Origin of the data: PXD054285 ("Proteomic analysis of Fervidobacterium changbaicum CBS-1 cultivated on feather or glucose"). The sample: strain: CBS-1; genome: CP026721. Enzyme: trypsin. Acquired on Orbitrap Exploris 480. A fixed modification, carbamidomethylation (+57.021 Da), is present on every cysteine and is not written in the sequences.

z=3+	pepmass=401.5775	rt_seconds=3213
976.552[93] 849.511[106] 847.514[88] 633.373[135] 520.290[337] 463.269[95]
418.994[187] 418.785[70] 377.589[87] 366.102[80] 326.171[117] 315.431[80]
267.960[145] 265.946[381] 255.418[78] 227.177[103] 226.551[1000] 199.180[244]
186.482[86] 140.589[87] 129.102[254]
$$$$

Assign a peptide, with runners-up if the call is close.
  LIETLIGGMKK [99%]

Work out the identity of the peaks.
520.290 y5 | 129.102 y1-H2O | 199.180 a2 | 633.373 y6 | 227.177 b2 | 463.269 y4 | 976.552 y9 | 847.514 y8